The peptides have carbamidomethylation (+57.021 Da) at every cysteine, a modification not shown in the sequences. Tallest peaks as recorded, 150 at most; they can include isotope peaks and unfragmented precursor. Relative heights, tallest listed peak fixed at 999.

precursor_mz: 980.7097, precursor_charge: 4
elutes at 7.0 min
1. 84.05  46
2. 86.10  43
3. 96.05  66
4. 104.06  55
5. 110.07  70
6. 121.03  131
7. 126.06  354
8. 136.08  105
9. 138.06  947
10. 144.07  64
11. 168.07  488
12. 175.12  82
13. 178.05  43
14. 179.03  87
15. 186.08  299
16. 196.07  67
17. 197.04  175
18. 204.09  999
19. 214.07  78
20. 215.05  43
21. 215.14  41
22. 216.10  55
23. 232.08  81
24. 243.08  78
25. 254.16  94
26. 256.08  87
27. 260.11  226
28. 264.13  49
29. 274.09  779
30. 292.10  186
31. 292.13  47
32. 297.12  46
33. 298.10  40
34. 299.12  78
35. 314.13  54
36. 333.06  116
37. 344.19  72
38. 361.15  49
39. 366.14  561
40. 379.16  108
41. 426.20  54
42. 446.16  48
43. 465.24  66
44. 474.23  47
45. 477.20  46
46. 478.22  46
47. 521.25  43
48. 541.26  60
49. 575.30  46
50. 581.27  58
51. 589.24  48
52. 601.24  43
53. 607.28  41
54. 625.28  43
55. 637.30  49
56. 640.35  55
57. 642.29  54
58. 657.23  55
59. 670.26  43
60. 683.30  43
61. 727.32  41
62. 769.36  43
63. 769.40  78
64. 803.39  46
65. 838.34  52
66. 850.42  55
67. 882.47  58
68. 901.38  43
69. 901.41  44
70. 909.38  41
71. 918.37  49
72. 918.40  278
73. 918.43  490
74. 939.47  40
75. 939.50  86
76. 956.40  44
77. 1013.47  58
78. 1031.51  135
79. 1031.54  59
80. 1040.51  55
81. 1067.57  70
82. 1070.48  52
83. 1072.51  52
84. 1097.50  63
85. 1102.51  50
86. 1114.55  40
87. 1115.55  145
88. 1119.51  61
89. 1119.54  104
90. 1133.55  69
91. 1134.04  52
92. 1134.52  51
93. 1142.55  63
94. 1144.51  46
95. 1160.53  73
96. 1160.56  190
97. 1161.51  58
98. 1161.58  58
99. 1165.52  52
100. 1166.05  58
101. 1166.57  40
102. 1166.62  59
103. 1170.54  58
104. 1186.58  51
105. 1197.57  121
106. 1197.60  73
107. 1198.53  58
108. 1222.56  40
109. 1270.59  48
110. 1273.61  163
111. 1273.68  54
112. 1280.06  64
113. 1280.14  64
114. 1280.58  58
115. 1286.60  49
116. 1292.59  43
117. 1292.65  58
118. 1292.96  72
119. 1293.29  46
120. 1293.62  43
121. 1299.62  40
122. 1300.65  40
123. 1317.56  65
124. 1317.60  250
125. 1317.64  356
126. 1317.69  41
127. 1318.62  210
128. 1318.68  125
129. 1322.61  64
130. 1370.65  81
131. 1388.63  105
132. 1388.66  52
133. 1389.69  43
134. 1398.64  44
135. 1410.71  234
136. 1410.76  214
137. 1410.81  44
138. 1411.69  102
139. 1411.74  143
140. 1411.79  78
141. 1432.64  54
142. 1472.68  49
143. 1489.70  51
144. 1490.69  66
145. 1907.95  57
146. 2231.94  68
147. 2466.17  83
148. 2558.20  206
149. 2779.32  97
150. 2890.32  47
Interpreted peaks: y1 +R (175.12) | y7 (769.40) | y8 +I (882.47) | y9 +G (939.50) | y10 +Q (1067.57) | y11 +V (1166.62) | y13 +PF (1410.76) | y17 (1907.95) | y19^2 +GD (1040.51) | y20^2 +W (1133.55) | y22 +SI (2466.17) | y25 +NAQ (2779.32) | b2 +MQ (260.11) | b7 (850.42) | b8 +Y (1013.47) | y11-17^2 (575.30) | y19-18^2 (1031.51) | y26-17 (2890.32) | b2-17 (243.08) | imm L/I (86.10) | imm H (110.07) | imm Y (136.08)
Match: MQVSQYLYQNAQSIWGDCISHPFVQGIGHGTLER
Confidence in the match: 90%
Modified residues: only the fixed ones
Formula: C173H259N49O52S2
Theoretical neutral mass: 3918.8570 Da
Mass error: -12.1 ppm
Backbone bonds with an ion: 15 of 33
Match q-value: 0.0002
Residues the ladder does not order: M1-Q2, V3-L7, N10-Q12, S13-I14, G16-D17, C18-H21, P22-F23, G28-E33

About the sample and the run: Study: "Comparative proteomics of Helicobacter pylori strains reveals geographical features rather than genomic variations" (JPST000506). Sample conditions: organism: Helicobacter pylori. The protease here was trypsin.